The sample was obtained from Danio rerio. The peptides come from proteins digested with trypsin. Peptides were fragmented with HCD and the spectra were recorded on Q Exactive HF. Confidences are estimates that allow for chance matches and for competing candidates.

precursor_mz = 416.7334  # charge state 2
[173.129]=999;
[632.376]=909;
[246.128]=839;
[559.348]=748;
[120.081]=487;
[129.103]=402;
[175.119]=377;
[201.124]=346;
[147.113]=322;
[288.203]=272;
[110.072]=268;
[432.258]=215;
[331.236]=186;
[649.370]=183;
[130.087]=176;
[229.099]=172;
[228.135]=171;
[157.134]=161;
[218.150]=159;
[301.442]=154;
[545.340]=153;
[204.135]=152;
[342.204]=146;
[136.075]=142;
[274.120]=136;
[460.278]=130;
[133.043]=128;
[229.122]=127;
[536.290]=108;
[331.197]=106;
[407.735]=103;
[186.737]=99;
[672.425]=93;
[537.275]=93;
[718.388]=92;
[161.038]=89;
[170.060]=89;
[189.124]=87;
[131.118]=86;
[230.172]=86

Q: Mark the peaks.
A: y1-H2O (129.103), y1-NH3 (130.087), a1 (133.043), y1 (147.113), y2-NH3 (201.124), y2 (218.150), a2 (246.128), b2 (274.120), y3 (331.236), int(IVE) (342.204), precursor-H2O(2+) (407.735), y4 (460.278), y5 (559.348), y6 (672.425)

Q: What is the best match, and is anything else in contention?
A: C(+57.02)IVELAK [0.95] / C(+57.02)LVELAK [0.05]

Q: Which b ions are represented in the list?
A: b2.

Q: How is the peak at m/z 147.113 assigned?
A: The peak at m/z 147.113 is the ion y1, which here means the last residue (K), charge 1+.